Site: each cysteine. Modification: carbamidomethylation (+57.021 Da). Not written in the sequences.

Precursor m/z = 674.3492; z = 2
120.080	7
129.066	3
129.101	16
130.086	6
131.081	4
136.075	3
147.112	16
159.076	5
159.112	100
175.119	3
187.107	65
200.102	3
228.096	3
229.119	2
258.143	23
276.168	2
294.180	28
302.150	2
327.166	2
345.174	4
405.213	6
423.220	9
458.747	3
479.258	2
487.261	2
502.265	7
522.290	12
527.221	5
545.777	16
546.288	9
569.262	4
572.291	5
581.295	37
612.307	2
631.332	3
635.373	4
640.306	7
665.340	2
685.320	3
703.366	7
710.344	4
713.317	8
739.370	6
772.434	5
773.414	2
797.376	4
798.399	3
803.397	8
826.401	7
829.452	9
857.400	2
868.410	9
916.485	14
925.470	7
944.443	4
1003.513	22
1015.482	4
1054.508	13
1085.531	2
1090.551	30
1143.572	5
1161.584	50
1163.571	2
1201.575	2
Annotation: 120.080 Imm-F; 129.101 y1-H2O; 130.086 y1-NH3; 131.081 int(AS-CO); 147.112 y1; 159.076 int(AS); 159.112 a2; 187.107 b2; 229.119 int(VE); 258.143 b3; 276.168 y2-H2O; 294.180 y2; 327.166 b4-H2O; 345.174 b4; 405.213 y3-H2O; 423.220 y3; 458.747 y8^2; 479.258 int(HIVE); 502.265 y9^2; 522.290 y4; 545.777 y10^2; 572.291 y11-H2O^2; 581.295 y11^2; 635.373 y5; 665.340 precursor-H2O^2; 685.320 a8; 713.317 b8; 772.434 y6; 826.401 b9; 829.452 y7; 916.485 y8; 925.470 b10; 1003.513 y9; 1054.508 b11; 1090.551 y10; 1143.572 y11-H2O; 1161.584 y11; 1201.575 b12
Matches:
* SVASSSGHIVEFK (near certain)
Mods: none; Calculated mass: 1346.6830 Da; Explained intensity: 84%; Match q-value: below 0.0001; Observed mass: 1346.684 Da; Stretches of unproven order: S1-V2

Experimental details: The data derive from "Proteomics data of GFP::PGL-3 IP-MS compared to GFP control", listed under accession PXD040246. Sample species: Caenorhabditis elegans. Protease: trypsin. The spectra come from Orbitrap Exploris 480, and fragmentation was by HCD.